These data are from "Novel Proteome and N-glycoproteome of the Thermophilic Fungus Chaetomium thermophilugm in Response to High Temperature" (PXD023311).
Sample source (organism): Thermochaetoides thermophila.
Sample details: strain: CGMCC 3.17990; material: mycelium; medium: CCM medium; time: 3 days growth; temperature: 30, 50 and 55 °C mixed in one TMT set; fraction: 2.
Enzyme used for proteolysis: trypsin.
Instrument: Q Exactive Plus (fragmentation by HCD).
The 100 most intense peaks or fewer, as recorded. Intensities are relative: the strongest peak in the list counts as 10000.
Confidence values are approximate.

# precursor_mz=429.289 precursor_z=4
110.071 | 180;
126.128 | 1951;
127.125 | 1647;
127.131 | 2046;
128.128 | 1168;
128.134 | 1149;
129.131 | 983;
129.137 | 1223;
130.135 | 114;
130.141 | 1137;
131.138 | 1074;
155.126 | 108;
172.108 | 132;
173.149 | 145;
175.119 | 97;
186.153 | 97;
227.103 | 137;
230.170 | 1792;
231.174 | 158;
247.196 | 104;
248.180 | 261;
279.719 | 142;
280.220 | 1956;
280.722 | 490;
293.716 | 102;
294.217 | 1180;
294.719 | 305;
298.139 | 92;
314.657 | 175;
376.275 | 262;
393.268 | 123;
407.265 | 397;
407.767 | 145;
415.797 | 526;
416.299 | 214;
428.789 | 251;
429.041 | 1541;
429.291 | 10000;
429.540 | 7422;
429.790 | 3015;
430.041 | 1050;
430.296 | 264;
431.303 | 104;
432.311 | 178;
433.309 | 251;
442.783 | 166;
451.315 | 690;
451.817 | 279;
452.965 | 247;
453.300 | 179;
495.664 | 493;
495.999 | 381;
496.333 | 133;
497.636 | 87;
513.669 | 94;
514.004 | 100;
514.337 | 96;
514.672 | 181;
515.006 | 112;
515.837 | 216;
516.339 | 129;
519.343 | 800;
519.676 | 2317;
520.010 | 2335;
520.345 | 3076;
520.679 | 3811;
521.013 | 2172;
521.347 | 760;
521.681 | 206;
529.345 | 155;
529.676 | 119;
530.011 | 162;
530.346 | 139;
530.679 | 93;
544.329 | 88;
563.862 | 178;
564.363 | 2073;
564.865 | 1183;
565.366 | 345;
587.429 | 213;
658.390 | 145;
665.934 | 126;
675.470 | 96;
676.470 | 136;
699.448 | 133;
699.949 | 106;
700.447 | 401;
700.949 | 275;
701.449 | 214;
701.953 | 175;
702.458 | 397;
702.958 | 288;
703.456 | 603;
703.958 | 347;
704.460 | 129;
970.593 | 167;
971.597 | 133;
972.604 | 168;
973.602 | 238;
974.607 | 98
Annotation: {"429.291": "precursor++++", "429.540": "precursor++++ isotope", "429.790": "precursor++++ 2nd isotope", "564.363": "y(6)++", "127.131": "reporter ion", "126.128": "reporter ion", "230.170": "whole tag", "127.125": "reporter ion", "129.137": "reporter ion", "564.865": "y(6)++ isotope", "294.217": "b(1)++", "128.128": "reporter ion", "128.134": "reporter ion", "130.141": "reporter ion", "131.138": "reporter ion", "430.041": "precursor++++ 3rd isotope", "129.131": "reporter ion", "451.315": "y(4)++", "415.797": "y(3)++", "407.265": "b(3)++", "565.366": "y(6)++ 2nd isotope", "294.719": "b(1)++ isotope", "451.817": "y(4)++ isotope", "376.275": "y(1)", "515.837": "y(5)++", "416.299": "y(3)++ isotope", "587.429": "b(1)", "442.783": "b(4)++", "231.174": "whole tag isotope", "407.767": "b(3)++ isotope", "516.339": "y(5)++ isotope", "130.135": "reporter ion", "298.139": "int PEA"}
Putative IDs:
1. (+229.16)-K(+229.16)PEAPK(+229.16)K(+229.16) (confidence 98%)
Mods: a TMT 6/10/11-plex tag on the N-terminus, a TMT 6/10/11-plex tag on K1, a TMT 6/10/11-plex tag on K6 and a TMT 6/10/11-plex tag on K7
Matched intensity: 60%
Protein: Elongation factor 1-gamma-like protein (CTHT_0067860, G0SGX0)
Residues: 220-226
Protein's organism: Chaetomium thermophilum
Measured neutral mass: 1713.127 Da